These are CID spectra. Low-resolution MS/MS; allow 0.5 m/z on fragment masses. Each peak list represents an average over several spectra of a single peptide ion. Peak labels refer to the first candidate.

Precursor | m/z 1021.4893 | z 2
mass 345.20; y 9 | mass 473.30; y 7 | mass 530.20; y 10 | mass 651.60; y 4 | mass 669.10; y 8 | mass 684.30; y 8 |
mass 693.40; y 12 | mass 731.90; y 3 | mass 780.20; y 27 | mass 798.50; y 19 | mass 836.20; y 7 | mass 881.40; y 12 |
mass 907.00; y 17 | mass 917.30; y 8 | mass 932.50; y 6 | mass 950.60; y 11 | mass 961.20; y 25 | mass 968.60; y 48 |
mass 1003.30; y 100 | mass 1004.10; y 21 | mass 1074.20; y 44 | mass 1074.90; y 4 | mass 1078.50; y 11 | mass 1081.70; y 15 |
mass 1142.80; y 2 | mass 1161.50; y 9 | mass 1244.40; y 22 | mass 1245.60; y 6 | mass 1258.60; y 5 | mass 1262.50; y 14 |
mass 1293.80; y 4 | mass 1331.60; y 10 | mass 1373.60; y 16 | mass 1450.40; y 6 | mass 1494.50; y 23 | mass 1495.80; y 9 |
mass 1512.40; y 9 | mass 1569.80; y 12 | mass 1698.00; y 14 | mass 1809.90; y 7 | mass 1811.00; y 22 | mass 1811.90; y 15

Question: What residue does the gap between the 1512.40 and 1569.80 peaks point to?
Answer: Peak-to-peak difference 57.40; matches glycine (G), residue mass 57.02.

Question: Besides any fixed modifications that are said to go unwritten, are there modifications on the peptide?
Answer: Yes, as follows: cyclisation to pyroglutamate on Q1.

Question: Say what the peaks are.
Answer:
345.20 → y3
473.30 → y4
530.20 → y5
693.40 → y6
881.40 → y8
968.60 → y9
1081.70 → y10
1373.60 → y12
669.10 → b6
798.50 → b7
961.20 → b8
1074.20 → b9
1161.50 → b10
1262.50 → b11
1512.40 → b13
1569.80 → b14
1811.00 → b16
1331.60 → b12-18
1494.50 → b13-18
1495.80 → b13-17
780.20 → b7-18 or y7
1244.40 → y11 or b11-18
1811.90 → b16 13C

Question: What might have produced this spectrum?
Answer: {"Q(-17.03)LDSELEYLSTSYGQLGR": "99%"}

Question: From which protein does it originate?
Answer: Probable prefoldin subunit 5 (bob1, O94307), residues 24 to 41.

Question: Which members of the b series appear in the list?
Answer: b6, b7, b8, b9, b10, b11, b13, b14 and b16.

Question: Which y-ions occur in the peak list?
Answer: y3, y4, y5, y6, y8, y9, y10 and y12.

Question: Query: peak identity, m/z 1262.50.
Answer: The ion at m/z 1262.50 is b11, corresponding to the first 11 residues (QLDSELEYLST), charge 1+.